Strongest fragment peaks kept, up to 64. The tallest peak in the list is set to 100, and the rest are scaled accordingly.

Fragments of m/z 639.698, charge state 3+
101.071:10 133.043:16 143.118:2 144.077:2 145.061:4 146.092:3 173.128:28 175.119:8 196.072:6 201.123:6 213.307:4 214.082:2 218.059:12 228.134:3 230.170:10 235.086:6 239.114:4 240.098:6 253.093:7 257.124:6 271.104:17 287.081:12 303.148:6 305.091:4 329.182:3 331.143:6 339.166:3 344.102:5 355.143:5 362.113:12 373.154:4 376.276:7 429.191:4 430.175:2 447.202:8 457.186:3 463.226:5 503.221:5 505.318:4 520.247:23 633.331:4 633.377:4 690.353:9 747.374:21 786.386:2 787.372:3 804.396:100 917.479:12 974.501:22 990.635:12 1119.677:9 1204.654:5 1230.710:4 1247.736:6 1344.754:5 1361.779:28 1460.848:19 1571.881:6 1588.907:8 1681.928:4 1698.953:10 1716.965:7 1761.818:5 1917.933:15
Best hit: TVQQVNQEK[TMT6plex]QEK[TMT6plex] [99%]
PTMs: a TMT 6/10/11-plex tag on K9 and a TMT 6/10/11-plex tag on K12
Explained intensity: 31%
Bonds covered: 10 of 11
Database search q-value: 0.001
From protein: DNA repair protein RAD50 (RAD50, Q92878)
Protein positions: 824-835
Taxon: Homo sapiens
Observed mass: 1916.072 Da
Order not shown by the fragments: T1-V2
Interpreted peaks: a2 at 173.128, y7 at 1361.779, y8 at 1460.848, y4 at 990.635, y10-H2O at 1698.953, whole tag at 230.170, Imm-Q at 101.071, y5 at 1119.677, y9 at 1588.907, y1 at 376.276, y10 at 1716.965, y6 at 1247.736, b2 at 201.123, y9-NH3 at 1571.881, y7-NH3 at 1344.754, y3 at 633.377, y2 at 505.318, y6-NH3 at 1230.710, b3 at 329.182

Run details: Sampled organism(s): Homo sapiens. Sample conditions: material: esophageal biopsy; multiplexed: Barrett's esophagus, paired adjacent normal and non-Barrett's control biopsies. Protease for the digest: trypsin. Spectra were acquired on Q Exactive HF-X. The peak lists were processed by MaxQuant, which moves fragments of known charge to their 1+ m/z.